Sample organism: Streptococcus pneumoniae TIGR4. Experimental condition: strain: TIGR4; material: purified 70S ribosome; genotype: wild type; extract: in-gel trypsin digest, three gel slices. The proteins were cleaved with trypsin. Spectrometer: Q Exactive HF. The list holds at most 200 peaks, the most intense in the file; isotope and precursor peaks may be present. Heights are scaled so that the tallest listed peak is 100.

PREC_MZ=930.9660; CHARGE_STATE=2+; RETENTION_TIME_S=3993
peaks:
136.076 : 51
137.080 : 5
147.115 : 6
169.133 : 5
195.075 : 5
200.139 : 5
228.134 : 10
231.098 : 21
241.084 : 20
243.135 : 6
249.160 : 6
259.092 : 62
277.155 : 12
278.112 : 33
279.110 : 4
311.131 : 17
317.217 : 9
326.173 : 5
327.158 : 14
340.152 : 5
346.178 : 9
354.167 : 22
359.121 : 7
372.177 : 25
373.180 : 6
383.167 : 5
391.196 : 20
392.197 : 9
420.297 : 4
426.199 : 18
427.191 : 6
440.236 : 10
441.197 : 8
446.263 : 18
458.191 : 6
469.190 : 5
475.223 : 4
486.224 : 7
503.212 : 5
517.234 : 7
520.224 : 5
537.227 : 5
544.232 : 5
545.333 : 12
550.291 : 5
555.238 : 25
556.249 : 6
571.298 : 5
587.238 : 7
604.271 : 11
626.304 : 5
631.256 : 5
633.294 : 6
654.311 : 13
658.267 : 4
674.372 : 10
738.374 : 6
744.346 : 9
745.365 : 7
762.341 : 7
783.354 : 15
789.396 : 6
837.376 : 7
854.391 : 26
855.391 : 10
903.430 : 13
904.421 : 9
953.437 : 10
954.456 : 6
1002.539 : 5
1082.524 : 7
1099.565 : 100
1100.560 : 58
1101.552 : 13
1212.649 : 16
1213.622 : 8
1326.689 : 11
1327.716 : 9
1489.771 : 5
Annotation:
mz,ion
147.115,y1
317.217,y3
446.263,y4
545.333,y5
674.372,y6
789.396,y7
903.430,y8
1099.565,y10
550.291,y10^2
1212.649,y11
1326.689,y12
1489.771,y13
259.092,b2
372.177,b3
1082.524,y10-NH3
241.084,b2-H2O
354.167,b3-H2O
517.234,b4-H2O
744.346,b6-H2O
231.098,a2
200.139,NL-CO internal
228.134,NL internal
243.135,EL internal
249.160,LY-CO internal
277.155,LY internal
278.112,YN internal
359.121,NDE internal
391.196,LYN internal
426.199,PVND internal
458.191,VNDE internal
555.238,PVNDE internal
654.311,PVNDEV internal
136.076,Imm-Y
137.080,Imm-Y isotope
373.180,b3 isotope
392.197,LYN internal isotope
1100.560,y10 isotope
Assignment: EELYNLPVNDEVEAVK (99%)
Chemical formula: C82H129N19O30 | Precursor error: +1.2 ppm | Intensity explained: 68% | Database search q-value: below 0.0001 | From protein: Septation ring formation regulator EzrA (ezrA, Q97RK0) | Position in protein: 43-58 | Stretches of unproven order: P7-V8, A14-V15